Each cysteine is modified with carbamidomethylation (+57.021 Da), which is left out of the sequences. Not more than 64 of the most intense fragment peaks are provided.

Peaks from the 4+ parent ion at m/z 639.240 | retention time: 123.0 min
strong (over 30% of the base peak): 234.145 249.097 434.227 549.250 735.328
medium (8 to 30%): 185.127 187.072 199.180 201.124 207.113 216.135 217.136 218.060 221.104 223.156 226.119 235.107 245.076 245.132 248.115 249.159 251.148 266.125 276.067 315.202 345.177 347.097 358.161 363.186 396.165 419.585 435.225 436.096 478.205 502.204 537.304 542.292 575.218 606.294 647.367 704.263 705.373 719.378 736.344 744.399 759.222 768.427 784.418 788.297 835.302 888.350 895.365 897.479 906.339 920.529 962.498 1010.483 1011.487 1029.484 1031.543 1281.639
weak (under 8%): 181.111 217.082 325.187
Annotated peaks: y2 +SK = 234.145, y3 +E = 363.186, y4 +A = 434.227, y5 +D = 549.250, y6 +W = 735.328, y7 +C = 895.365, y2-H2O = 216.135, y3-H2O = 345.177, y5-H2O 2+ = 266.125, int. CDC = 436.096
Match: [Acetyl]-QHMENEMAHYACDCWDAESK
Posterior probability: 0.90
Mods: acetylation on the N-terminus; Chemical formula: C104H148N30O38S4; Bond coverage: 6 of 19; Species: Homo sapiens; Neutral mass: 2552.931 Da; Order taken from the database: Q1-D13, S19-K20

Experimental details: The sample originates from Homo sapiens. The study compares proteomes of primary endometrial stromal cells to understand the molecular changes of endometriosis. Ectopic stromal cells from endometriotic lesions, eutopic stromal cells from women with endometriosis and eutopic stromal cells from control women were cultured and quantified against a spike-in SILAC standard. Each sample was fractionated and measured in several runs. Conditions of this sample: material: ectopic endometriotic stromal cells; method: SILAC spike-in standard, Q Exactive LC-MS/MS. Protein digestion was performed with trypsin. Peptide fragmentation: HCD.